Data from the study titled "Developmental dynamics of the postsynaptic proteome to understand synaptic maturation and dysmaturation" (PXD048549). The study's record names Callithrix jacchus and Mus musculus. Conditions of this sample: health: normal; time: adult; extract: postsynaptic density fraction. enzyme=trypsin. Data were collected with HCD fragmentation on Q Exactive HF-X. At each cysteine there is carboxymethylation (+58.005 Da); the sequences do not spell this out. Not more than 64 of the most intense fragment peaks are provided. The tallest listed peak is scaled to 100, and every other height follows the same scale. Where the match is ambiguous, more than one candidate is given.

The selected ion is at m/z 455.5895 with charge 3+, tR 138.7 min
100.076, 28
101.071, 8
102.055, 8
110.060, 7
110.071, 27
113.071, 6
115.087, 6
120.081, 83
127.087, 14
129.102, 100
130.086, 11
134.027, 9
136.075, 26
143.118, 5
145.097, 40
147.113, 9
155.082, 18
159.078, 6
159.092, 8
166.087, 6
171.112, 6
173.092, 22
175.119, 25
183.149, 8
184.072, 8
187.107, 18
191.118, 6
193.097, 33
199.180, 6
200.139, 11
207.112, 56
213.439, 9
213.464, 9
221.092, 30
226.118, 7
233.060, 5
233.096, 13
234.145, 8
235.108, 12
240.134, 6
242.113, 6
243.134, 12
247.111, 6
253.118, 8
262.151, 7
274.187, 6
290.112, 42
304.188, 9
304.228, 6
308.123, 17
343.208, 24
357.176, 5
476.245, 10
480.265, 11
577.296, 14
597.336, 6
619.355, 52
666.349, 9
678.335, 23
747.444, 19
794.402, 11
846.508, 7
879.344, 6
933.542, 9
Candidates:
* ATASTSVKPIFSR [confident]
PTMs: none
Formula: C60H101N17O19
Monoisotopic mass: 1363.7460 Da
Bond coverage: 7 of 12
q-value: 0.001
Organism: Callithrix jacchus
Observed mass: 1363.747 Da
Cleavage: one end was not made by the enzyme
Annotation: 120.081 [imm. F], 145.097 [a2], 155.082 [b2-H2O], 173.092 [b2], 175.119 [y1], 226.118 [b3-H2O], 262.151 [y2], 619.355 [y5], 747.444 [y6], 846.508 [y7], 933.542 [y8]